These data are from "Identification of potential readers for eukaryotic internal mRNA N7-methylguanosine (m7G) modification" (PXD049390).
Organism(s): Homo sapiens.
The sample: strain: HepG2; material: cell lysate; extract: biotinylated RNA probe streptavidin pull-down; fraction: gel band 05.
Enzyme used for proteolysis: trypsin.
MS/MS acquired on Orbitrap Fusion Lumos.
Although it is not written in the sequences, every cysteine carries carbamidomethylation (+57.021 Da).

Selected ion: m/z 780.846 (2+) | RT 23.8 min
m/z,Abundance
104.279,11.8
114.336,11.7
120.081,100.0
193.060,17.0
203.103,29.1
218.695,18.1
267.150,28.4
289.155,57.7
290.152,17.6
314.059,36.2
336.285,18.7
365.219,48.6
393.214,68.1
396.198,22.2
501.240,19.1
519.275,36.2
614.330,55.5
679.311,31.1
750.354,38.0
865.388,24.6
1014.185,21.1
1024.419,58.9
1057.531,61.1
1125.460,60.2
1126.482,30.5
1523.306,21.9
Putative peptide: (+42.01)-VFFTCNACGESVK
Estimated confidence: 0.99
PTMs: acetylation on the N-terminus
Formula: C67H101N17O22S2
Theoretical neutral mass: 1559.6749 Da
Bonds covered: 6 of 12
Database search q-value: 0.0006
Organism: Homo sapiens
Order not fixed by the main ion series: V1-F2, C5-N6, G9-K13
Fragment ions:
| m/z | ion |
|---|---|
| 120.08 | immonium F |
| 289.16 | b2 |
| 519.28 | y5 |
| 679.31 | y6 |
| 750.35 | y7 |
| 1024.42 | y9 |
| 1125.46 | y10 |